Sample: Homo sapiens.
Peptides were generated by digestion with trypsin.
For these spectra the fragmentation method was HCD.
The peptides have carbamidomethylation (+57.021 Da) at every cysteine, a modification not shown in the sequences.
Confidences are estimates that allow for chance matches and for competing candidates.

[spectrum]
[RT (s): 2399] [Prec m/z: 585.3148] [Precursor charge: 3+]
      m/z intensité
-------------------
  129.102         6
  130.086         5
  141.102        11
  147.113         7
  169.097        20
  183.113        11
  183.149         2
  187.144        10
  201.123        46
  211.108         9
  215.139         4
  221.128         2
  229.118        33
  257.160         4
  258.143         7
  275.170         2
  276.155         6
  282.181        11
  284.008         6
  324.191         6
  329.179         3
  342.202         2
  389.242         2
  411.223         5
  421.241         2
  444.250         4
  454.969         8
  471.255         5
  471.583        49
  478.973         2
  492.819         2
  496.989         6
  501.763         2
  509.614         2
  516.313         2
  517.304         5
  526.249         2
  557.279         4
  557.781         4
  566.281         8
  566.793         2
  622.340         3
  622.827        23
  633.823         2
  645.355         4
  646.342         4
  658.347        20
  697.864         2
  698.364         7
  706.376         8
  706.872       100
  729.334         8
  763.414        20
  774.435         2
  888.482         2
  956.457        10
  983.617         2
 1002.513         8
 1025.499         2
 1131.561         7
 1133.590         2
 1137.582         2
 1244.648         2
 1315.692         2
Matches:
1) EVLPALENNKEQIQ[+0.9840]K, probability 70%
2) EVLPALENNKEQ[+0.9840]IQK, probability 20%
The doubt is over which residue is modified.
Precursor neutral mass: 1752.923 Da
Peak annotations, assuming the first:
y1-18	129.102
y1-17	130.086
PA-28 internal	141.102
y1	147.113
PA internal	169.097
a2	201.123
b2-18	211.108
b2	229.118
y2-18	258.143
y2	276.155
LPA internal	282.181
b3-18	324.191
b3	342.202
y3	389.242
PALE internal	411.223
b4-18	421.241
y12^3	471.583
y8^2	501.763
y4	517.304
y9-18^2	557.279
y9-18^2 iso1	557.781
y9^2	566.281
y10^2	622.827
y5	646.342
y11^2	658.347
y12-18^2	697.864
y12-17^2	698.364
y12^2	706.872
y13^2	763.414
y6	774.435
y7	888.482
y8	1002.513
y9	1131.561
y10	1244.648
y11	1315.692